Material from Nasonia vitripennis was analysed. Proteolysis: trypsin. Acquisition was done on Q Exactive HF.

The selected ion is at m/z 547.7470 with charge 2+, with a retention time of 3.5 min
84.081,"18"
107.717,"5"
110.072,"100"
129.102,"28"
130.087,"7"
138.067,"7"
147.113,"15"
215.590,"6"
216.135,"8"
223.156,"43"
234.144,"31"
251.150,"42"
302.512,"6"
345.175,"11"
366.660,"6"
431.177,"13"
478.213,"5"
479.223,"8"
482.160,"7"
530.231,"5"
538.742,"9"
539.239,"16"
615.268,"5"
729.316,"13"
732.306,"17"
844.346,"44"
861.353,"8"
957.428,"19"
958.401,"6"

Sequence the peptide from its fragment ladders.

For the precursor at m/z 547.7470 in charge state 2+, the neutral mass is 1093.479 Da.

y-ion ladder, read starting at the C-terminus, from H2O plus a proton (19.018):
y1 147.113: +128.095 = K
y2 234.144: +87.031 = S
y4 478.213: +244.069 = a gap, perhaps D + E, or M(+15.99) + P
y5 615.268: +137.055 = H
y6 729.316: +114.048 = N
y7 844.346: +115.030 = D
y8 957.428: +113.082 = L/I
Gap between the last y ion and the whole peptide (MH+): 137.06 = H

b series, reading in from the N-terminus, initial value a proton (1.007):
b2 251.150: +250.143 = a gap, perhaps H + L/I
b(n) 732.306: +481.156 = a gap that this step does not resolve
b(n) 861.353: +129.047 = E
Remaining mass between the last b ion and MH+ - H2O: 215.12 = a gap, perhaps K + S

From b 732.306, y 478.213 and the neutral mass: 115.03 = D

The peptide assignment is HLDNHDESK, for which the calculated mass is 1093.479 Da. The ladders do not distinguish L from I.

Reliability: high, 99%
What each peak is:
147.113 → y1
234.144 → y2
478.213 → y4
615.268 → y5
729.316 → y6
844.346 → y7
957.428 → y8
479.223 → y8++
251.150 → b2
732.306 → b6
366.660 → b6++
861.353 → b7
431.177 → b7++
129.102 → y1-H2O
130.087 → y1-NH3
216.135 → y2-H2O
345.175 → y3-H2O
223.156 → a2
538.742 → precursor-H2O++
539.239 → precursor-NH3++
482.160 → int. DNHD
84.081 → K-NH3 immonium
110.072 → H immonium